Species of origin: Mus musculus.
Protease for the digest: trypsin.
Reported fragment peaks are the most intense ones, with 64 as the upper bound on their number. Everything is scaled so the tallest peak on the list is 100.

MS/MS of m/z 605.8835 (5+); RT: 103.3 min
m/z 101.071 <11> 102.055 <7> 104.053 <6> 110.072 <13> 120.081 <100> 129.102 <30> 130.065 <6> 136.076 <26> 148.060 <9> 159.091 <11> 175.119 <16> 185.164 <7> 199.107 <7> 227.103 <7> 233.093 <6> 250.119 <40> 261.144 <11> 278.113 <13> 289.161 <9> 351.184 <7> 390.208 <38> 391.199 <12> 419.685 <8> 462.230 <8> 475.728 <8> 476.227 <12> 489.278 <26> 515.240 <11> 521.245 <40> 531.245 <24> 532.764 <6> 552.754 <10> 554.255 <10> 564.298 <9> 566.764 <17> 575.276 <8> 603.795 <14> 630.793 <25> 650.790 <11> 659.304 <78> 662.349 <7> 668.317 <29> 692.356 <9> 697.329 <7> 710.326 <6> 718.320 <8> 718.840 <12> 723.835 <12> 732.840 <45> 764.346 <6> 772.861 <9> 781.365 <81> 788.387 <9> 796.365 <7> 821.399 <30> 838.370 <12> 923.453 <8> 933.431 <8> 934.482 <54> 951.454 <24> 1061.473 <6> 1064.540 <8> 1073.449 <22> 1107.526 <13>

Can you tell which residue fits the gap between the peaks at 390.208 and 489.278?
Between the peaks lies a gap of 99.070, matching valine (V), for which the residue mass is 99.068.

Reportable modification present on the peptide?
No.

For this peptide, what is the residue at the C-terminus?
Arginine, R.

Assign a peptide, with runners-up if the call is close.
GVMEHLEHQAQGFPEEFRDSPDVTNR
Reliability: 0.99
Could also be: none

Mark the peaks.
{"y1": 175.119, "y2": 289.161, "y3": 390.208, "y4": 489.278, "y6 2+": 351.184, "y7": 788.387, "y10 2+": 603.795, "y11 2+": 668.317, "b7": 796.365, "b8": 933.431, "b9": 1061.473, "b9 2+": 531.245, "b10 2+": 566.764, "b11 2+": 630.793, "b12 2+": 659.304, "b13 2+": 732.840, "b14 2+": 781.365, "b14 3+": 521.245, "b12-NH3 2+": 650.790, "b13-H2O 2+": 723.835, "a2": 129.102, "int. PE-CO": 199.107, "int. PE": 227.103, "Q immonium": 101.071, "E immonium": 102.055, "M immonium": 104.053, "H immonium": 110.072, "F immonium": 120.081}

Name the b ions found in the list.
b7, b8, b9, b10, b11, b12, b13 and b14.

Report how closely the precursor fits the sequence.
Since the calculated m/z is 605.8830, the error works out to +0.9 ppm.